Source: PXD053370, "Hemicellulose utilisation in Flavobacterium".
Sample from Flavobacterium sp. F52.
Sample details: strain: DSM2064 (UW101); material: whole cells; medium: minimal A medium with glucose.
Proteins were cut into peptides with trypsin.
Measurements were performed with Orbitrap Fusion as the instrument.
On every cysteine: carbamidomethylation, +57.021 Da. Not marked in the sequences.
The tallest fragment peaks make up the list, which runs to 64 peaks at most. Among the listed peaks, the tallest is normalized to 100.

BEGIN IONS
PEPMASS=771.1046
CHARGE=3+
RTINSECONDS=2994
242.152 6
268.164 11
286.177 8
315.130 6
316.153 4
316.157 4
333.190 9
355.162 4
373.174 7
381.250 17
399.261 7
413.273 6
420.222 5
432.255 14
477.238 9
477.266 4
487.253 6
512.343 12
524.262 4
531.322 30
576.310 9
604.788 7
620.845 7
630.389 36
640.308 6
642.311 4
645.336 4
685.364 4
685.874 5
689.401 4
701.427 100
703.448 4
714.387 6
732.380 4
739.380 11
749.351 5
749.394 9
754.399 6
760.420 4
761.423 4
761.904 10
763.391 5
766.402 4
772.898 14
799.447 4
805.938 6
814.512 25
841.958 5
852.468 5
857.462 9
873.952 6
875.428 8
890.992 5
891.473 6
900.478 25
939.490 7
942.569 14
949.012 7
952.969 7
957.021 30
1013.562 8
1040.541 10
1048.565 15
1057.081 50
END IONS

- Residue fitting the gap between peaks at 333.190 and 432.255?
  The two peaks differ by 99.065; this matches valine (V), residue mass 99.068.

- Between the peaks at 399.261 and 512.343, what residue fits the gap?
  The distance between the peaks is 113.082, which fits the residue mass of leucine or isoleucine (L/I), 113.084.

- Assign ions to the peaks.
  333.190: y(3); 432.255: y(4); 531.322: y(5); 630.389: y(6); 701.427: y(7); 814.512: y(8); 942.569: y(9); 685.874: y(13)²⁺; 799.447: y(15)²⁺; 900.478: y(17)²⁺; 957.021: y(18)²⁺; 1013.562: y(19)²⁺; 1057.081: y(20)²⁺; 286.177: b(3); 399.261: b(4); 512.343: b(5); 620.845: b(12)²⁺; 685.364: b(13)²⁺; 749.394: b(14)²⁺; 805.938: b(15)²⁺; 890.992: b(17)²⁺; 316.157: y(3)-NH3; 891.473: y(17)-H2O²⁺; 1048.565: y(20)-NH3²⁺; 268.164: b(3)-H2O; 381.250: b(4)-H2O; 315.130: internal-QGE; 413.273: internal-VSII

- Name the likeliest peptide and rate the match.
  VVSIISDKVNQGEQIAVVVSAR - firm

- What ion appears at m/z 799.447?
  The annotation at m/z 799.447 is y(15)²⁺, which stands for the last 15 residues (KVNQGEQIAVVVSAR), charge 2+.